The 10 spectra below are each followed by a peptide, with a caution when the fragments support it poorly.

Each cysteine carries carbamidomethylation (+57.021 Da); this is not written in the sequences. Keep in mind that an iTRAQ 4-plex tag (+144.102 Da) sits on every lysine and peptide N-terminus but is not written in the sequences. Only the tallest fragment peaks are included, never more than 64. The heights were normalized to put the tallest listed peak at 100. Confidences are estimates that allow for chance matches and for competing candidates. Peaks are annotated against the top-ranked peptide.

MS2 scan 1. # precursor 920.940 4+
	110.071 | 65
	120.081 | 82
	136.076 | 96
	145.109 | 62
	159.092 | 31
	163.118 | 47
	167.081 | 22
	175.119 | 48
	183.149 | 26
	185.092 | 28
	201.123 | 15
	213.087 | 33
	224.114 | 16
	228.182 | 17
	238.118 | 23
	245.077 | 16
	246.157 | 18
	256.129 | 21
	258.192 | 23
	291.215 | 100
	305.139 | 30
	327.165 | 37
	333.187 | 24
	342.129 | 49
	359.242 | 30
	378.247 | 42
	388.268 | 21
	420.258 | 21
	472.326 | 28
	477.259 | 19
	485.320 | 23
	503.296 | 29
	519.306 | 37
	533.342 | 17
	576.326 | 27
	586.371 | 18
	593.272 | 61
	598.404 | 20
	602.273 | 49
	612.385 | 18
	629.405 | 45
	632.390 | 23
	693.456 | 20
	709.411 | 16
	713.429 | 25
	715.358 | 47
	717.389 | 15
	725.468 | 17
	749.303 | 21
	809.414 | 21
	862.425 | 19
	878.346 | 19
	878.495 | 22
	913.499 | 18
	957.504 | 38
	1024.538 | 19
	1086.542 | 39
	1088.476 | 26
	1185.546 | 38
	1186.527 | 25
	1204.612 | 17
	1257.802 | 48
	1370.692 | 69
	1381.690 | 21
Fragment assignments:
175.119 y1 +R
333.187 y3 +AS
749.303 y7
878.346 y8 +E
1088.476 y10 +PL
1185.546 y11 +P
593.272 y11++
258.192 b1 +L
485.320 b4 +GLG
598.404 b5 +I
713.429 b6 +D
957.504 b8 +ED
1086.542 b9 +E
145.109 tag ion
Peptide: LGLGIDEDEVTAEEPSAAVPDEIPPLEGDEDASR selected as M+1 [0.90]
Mods: only the fixed ones; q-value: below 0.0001; Measured neutral mass: 3679.731 Da (M+1 peak); Stretches of unproven order: G2-G4, E7-D8, V10-I23, P25-L26, G28-D31, A32-S33

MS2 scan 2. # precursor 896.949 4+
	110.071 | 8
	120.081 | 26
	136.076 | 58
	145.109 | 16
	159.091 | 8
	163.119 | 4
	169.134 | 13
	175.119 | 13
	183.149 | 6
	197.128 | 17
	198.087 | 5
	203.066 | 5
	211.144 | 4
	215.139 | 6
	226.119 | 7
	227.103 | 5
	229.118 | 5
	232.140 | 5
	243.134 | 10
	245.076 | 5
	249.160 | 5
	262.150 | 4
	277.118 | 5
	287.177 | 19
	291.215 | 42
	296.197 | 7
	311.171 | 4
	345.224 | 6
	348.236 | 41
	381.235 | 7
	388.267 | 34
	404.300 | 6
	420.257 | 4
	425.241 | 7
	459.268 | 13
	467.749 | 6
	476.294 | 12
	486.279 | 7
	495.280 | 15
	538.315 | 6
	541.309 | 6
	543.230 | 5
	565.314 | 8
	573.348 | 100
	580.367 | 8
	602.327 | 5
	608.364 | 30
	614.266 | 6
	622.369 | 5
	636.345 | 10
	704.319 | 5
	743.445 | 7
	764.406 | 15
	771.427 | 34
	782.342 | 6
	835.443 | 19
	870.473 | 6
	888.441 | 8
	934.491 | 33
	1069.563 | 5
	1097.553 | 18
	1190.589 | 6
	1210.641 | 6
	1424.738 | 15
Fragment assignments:
291.215 y1 +K
348.236 y2 +G
476.294 y3 +Q
573.348 y4 +P
287.177 y4++
381.235 b2 +HV
495.280 b3 +N
608.364 b4 +I
771.427 b5 +Y
934.491 b6 +Y
467.749 b6++
1097.553 b7 +Y
1210.641 b8 +L
459.268 y3-NH3
580.367 a4
1069.563 a7
169.134 PV-CO internal
183.149 IP-CO internal
197.128 PV internal
203.066 DS internal
211.144 IP internal
215.139 LE-CO internal
226.119 PQ internal
227.103 EP internal
229.118 VE internal
243.134 LE internal
245.076 ED internal
296.197 PVV internal
425.241 EPVV internal
110.071 immonium H
136.076 immonium Y
145.109 tag ion
Peptide: HVNIYYYLEDDSMSVIEPVVENSGIPQGK selected as M+1 [0.50]; alternatively HVNIYYYLEDDSMSVIEPVVEN[+0.9840]SGIPQGK [0.40]
Deamidation and a 13C precursor both add about 1 Da.
Measured neutral mass: 3583.767 Da (M+1 peak)

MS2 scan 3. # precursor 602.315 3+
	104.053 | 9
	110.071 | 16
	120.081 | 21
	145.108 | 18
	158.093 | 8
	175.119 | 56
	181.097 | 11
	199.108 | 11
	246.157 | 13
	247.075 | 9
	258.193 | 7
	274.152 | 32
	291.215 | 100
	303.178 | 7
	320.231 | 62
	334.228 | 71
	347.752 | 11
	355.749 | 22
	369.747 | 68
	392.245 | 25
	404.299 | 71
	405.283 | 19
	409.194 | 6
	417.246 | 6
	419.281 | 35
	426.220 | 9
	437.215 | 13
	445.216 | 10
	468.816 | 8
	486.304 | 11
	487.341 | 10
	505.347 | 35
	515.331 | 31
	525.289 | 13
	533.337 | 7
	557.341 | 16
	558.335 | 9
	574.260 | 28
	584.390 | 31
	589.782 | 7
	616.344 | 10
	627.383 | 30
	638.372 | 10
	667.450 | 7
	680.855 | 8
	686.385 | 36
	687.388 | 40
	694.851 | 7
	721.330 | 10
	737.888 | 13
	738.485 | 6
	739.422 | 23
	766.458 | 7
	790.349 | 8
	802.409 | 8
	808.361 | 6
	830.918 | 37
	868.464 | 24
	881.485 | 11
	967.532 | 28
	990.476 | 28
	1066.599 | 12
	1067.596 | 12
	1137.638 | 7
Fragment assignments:
175.119 y1 +R
417.246 y3 +IE
627.383 y5 +PI
392.245 y6++ +R
616.344 y10++
737.888 y13++ +GGE
802.409 y14++ +E
445.216 b4
574.260 b5 +E
721.330 b6 +F
808.361 b7 +S
589.782 b10++ +VDR
694.851 b12++ +PI
158.093 y1-NH3
766.458 y6-NH3
881.485 y7-NH3
1066.599 y9-H2O
790.349 b7-H2O
303.178 a2
120.081 immonium F
145.108 tag ion
1067.596 y9-H2O 13C
Peptide: GEGGEFSVDRPIIER [0.99]
Mods: only the fixed ones; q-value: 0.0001; Measured neutral mass: 1803.923 Da; Stretches of unproven order: V8-D9, P11-I12, I13-E14

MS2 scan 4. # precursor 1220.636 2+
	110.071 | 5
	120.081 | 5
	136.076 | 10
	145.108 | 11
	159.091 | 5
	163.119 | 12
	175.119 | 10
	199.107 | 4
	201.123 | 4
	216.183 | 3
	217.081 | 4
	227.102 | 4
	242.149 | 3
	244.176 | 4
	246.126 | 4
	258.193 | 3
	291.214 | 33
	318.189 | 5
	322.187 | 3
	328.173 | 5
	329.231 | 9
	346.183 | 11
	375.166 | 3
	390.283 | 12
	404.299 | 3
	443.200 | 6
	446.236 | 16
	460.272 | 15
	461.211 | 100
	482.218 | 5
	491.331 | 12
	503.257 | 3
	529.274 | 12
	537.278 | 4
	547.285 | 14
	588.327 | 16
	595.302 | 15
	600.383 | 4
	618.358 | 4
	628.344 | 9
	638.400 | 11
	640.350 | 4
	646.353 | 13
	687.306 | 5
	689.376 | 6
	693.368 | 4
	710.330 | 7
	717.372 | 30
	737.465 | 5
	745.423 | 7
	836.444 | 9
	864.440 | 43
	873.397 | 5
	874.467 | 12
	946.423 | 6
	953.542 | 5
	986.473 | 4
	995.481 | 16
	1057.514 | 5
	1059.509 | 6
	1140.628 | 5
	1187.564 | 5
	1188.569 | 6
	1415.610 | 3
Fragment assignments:
291.214 y1 +K
390.283 y2 +V
491.331 y3 +T
638.400 y4 +F
737.465 y5 +V
953.542 y7 +SE
346.183 b3 +GGS
461.211 b4 +D
687.306 b6 +PE
946.423 b9 +TTG
1059.509 b10 +I
1187.564 b11 +Q
328.173 b3-H2O
443.200 b4-H2O
318.189 a3
120.081 immonium F
159.091 immonium W
145.108 tag ion
1188.569 b11 13C
Peptide: GGSDPETTGIQIWSEVFTVK selected as M+1 [0.99]
Mods: only the fixed ones; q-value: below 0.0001; Measured neutral mass: 2439.257 Da (M+1 peak); Stretches of unproven order: G1-S3, P5-E6, T7-G9, I12-W13, S14-E15

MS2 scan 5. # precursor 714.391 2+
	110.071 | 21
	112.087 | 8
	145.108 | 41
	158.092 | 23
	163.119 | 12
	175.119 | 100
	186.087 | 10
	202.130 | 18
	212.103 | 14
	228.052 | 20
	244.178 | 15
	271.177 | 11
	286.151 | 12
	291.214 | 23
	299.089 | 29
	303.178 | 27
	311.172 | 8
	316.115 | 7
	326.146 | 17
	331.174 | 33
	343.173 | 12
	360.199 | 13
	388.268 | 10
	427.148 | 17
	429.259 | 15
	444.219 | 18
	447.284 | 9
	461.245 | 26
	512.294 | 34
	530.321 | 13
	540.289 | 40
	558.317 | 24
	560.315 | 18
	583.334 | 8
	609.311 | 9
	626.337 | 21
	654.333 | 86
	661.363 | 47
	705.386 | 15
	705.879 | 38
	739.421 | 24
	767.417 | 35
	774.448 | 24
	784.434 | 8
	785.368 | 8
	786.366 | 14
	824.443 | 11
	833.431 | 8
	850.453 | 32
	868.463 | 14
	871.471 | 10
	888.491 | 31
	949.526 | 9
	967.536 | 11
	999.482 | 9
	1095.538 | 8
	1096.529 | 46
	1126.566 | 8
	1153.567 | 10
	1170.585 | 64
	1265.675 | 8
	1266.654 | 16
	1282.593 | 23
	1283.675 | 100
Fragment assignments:
175.119 y1 +R
303.178 y2 +Q
360.199 y3 +G
461.245 y4 +T
560.315 y5 +V
661.363 y6 +T
774.448 y7 +L
888.491 y8 +N
1170.585 y11 +D[-18.0106]GQ
540.289 b4
654.333 b5 +N
767.417 b6 +L
868.463 b7 +T
967.536 b8 +V
158.092 y1-NH3
286.151 y2-NH3
343.173 y3-NH3
444.219 y4-NH3
871.471 y8-NH3
1153.567 y11-NH3
850.453 b7-H2O
949.526 b8-H2O
512.294 a4
626.337 a5
739.421 a6
705.386 precursor-H2O++
705.879 precursor-NH3++
186.087 GQ internal
112.087 immonium R-NH3
145.108 tag ion
Peptide: ID[-18.0106]GQNLTVTGQR [0.85]
Mods: dehydration on D2; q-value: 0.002; Measured neutral mass: 1426.767 Da; Stretches of unproven order: D2-Q4

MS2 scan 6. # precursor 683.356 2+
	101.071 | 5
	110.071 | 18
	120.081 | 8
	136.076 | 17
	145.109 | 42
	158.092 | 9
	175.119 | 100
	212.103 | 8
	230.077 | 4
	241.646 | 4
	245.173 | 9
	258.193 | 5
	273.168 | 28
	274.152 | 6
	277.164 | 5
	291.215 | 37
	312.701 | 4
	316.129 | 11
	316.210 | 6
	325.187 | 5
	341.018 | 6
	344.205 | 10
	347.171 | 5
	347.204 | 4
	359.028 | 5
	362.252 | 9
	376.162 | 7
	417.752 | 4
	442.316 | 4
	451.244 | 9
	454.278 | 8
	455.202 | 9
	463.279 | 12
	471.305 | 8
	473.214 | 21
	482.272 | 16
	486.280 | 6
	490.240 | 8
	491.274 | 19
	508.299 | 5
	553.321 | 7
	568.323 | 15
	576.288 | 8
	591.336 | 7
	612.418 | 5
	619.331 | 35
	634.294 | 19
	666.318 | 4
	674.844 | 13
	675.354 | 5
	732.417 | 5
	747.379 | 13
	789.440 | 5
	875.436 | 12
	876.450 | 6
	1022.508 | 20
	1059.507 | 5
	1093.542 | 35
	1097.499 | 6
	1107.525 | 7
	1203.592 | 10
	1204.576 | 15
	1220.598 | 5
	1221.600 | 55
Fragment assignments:
175.119 y1 +R
490.240 y3 +PW[+31.9898]
634.294 y5 +GS
747.379 y6 +I
875.436 y7 +Q
1022.508 y8 +F
1093.542 y9 +A
273.168 b1 +Q
344.205 b2 +A
491.274 b3 +F
619.331 b4 +Q
732.417 b5 +I
789.440 b6 +G
158.092 y1-NH3
376.162 y2-NH3
473.214 y3-NH3
245.173 a1
316.210 a2
463.279 a3
591.336 a4
674.844 precursor-NH3++
316.129 PW[+31.9898] internal
347.171 AFQ internal
101.071 immonium Q
120.081 immonium F
145.109 tag ion
Peptide: QAFQIGSPW[+31.9898]R [0.90]
Mods: dioxidation on W9; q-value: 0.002; Measured neutral mass: 1364.697 Da; Stretches of unproven order: P8-W9

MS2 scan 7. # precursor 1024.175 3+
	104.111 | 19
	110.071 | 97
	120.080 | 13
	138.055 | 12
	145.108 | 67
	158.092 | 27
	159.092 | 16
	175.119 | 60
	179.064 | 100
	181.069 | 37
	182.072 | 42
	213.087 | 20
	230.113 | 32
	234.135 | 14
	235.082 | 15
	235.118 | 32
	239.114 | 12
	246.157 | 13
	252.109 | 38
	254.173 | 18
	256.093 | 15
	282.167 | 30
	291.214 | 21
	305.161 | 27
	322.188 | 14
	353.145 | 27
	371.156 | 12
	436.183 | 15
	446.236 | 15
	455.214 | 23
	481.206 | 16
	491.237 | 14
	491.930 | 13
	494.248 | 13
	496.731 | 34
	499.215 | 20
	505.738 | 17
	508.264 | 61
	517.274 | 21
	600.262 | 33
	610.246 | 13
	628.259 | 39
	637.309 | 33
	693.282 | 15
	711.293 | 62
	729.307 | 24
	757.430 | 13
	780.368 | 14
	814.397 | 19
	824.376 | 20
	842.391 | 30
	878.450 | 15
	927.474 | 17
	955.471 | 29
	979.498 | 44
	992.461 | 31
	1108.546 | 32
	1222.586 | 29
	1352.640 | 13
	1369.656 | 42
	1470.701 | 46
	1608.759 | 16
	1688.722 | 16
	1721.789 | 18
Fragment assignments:
175.119 y1 +R
322.188 y2 +F
508.264 y3 +W
637.309 y4 +E
878.450 y6 +QI
979.498 y7 +T
1108.546 y8 +E
1222.586 y9 +N
1369.656 y10 +F
1470.701 y11 +T
1721.789 y13 +NH
282.167 b1 +H
494.248 b3 +PN[+0.9840]
780.368 b6 +GTQ
455.214 b7++ +E
505.738 b8++ +T
158.092 y1-NH3
305.161 y2-NH3
491.237 y3-NH3
1352.640 y10-NH3
239.114 b3-NH3++
992.461 b8-H2O
496.731 b8-H2O++
254.173 a1
213.087 PN[+0.9840] internal
230.113 TQ internal
252.109 NH internal
371.156 PN[+0.9840]GT internal
499.215 PN[+0.9840]GTQ internal
628.259 PN[+0.9840]GTQE internal
110.071 immonium H
120.080 immonium F
159.092 immonium W
145.108 tag ion
Peptide: HPN[+0.9840]GTQETILLNHTFNETQIEWFR [0.98]
Mods: deamidation on N3; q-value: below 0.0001; Measured neutral mass: 3069.503 Da; Stretches of unproven order: P2-N3, G4-Q6, N12-H13, Q19-I20

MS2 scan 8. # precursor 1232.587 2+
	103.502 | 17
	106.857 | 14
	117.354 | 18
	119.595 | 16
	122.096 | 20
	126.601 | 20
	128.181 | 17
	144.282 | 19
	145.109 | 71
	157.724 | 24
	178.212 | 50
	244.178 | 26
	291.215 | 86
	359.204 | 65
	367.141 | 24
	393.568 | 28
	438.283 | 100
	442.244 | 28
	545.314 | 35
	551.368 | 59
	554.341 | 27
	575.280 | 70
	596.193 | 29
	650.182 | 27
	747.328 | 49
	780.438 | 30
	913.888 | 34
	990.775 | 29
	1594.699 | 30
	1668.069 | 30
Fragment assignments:
291.215 y1 +K
438.283 y2 +F
551.368 y3 +L
780.438 y5 +ND
244.178 b1 +V
359.204 b2 +D
575.280 b4 +TD
747.328 b6 +GN[+0.9840]
442.244 b3-H2O
145.109 tag ion
Peptide: VDTDGN[+0.9840]GYISCNELNDLFK selected as M+1 [0.90]
Mods: deamidation on N6; Measured neutral mass: 2463.159 Da (M+1 peak); Stretches of unproven order: T3-D4, G5-N6, G7-L14, N15-D16

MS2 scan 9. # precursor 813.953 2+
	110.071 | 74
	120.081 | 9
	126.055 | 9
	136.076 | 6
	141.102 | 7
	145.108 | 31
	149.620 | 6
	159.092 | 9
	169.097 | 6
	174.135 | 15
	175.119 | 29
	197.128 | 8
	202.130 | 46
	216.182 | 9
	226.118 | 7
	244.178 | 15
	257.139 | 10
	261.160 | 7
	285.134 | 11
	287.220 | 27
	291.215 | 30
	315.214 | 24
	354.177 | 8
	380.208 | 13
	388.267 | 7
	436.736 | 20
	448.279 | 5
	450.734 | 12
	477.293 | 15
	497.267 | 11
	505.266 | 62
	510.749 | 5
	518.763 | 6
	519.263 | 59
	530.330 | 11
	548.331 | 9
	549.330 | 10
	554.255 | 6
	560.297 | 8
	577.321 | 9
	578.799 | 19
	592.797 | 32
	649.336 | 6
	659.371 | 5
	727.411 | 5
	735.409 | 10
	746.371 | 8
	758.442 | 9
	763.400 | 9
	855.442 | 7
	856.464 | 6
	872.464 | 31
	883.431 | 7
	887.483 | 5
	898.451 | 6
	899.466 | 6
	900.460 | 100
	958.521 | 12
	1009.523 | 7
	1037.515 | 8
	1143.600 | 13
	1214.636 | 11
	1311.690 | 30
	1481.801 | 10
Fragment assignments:
175.119 y1 +R
530.330 y4 +IIE
659.371 y5 +E
758.442 y6 +V
887.483 y7 +E
958.521 y8 +A
1143.600 y10 +GQ
1214.636 y11 +A
1311.690 y12 +P
202.130 b1 +G
315.214 b2 +L
174.135 a1
287.220 a2
226.118 PAG internal
354.177 PAGQ internal
554.255 PAGQAE internal
145.108 tag ion
Peptide: GLPAGQAEVEIIER selected as M+1 [0.99]
Mods: only the fixed ones; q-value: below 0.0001; Measured neutral mass: 1625.891 Da (M+1 peak); Stretches of unproven order: G5-Q6, I11-E13

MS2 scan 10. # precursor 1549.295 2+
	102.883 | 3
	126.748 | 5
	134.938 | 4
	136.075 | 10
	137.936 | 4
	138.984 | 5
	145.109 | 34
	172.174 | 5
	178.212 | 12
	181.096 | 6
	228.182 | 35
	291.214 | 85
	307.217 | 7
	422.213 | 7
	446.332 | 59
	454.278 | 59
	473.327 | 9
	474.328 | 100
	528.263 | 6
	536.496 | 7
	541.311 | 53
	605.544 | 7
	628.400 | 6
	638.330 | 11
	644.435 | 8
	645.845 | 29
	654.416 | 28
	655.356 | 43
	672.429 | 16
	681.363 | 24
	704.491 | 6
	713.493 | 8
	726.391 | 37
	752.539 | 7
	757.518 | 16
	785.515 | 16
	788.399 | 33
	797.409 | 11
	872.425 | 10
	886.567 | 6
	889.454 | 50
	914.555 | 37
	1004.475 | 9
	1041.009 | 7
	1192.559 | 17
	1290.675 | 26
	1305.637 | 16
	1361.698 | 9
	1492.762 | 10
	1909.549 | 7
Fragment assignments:
291.214 y1 +K
454.278 y2 +Y
541.311 y3 +S
655.356 y4 +N
726.391 y5 +A
889.454 y6 +Y
1004.475 y7 +D
1192.559 y9 +ST
1305.637 y10 +L
474.328 b2 +GK
672.429 b4 +PT
785.515 b5 +L
914.555 b6 +E
1290.675 b10
1361.698 b11 +A
1492.762 b12 +M
797.409 b13++ +T
638.330 y4-NH3
872.425 y6-NH3
654.416 b4-H2O
788.399 b13-H2O++
446.332 a2
644.435 a4
757.518 a5
528.263 PTLES internal
136.075 immonium Y
145.109 tag ion
Peptide: GKPTLESSSDAMTVVLSTDYANSYK selected as M+1 [0.99]
Mods: only the fixed ones; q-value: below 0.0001; Measured neutral mass: 3096.575 Da (M+1 peak); Stretches of unproven order: G1-K2, P3-T4, S7-D10, S17-T18

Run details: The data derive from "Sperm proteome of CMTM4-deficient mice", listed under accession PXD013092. Taxon: Mus musculus. Conditions of this sample: material: sperm; itraq mix: Cmtm4 knockout and wild type. Digest: trypsin. Acquisition instrument: Q Exactive.